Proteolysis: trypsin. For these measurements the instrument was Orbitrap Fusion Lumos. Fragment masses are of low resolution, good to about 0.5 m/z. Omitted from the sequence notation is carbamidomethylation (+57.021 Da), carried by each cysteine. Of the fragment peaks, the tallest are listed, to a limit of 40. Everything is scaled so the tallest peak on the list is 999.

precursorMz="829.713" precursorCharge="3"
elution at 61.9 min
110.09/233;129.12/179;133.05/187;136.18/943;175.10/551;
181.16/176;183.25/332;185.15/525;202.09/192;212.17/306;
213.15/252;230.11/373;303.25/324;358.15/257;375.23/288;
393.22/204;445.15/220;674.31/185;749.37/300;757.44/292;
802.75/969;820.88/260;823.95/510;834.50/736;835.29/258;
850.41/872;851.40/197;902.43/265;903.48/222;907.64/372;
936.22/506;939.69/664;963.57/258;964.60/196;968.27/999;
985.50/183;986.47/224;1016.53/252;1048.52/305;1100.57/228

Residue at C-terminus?
Arginine [R].

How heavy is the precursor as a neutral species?
2486.117 Da, the result of (m/z minus 1.00728) times 3.

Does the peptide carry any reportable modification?
Yes, this peptide carries oxidation on M12.

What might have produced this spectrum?
QTYCGPIGAEYM[Oxidation]HITSTEEKR
Conf.: 99%

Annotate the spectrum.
{"y1 +R": 175.10, "y2 +K": 303.25, "y6": 749.37, "y7 +T": 850.41, "y8 +I": 963.57, "y9 +H": 1100.57, "y14^2": 834.50, "y16^2 +PI": 939.69, "y17^2 +G": 968.27, "b2 +QT": 230.11, "b3 +Y": 393.22, "a2": 202.09, "y6^2 or b3-H2O": 375.23, "precursor-H2O^3": 823.95, "imm H": 110.09, "imm Y": 136.18, "y7 isotope": 851.40, "y8 isotope": 964.60}

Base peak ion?
Assignment for m/z 968.27: y17^2, i.e. the last 17 residues (GPIGAEYMHITSTEEKR), charge 2+.

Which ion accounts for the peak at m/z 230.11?
m/z 230.11: b2, the first 2 residues (QT), charge 1+.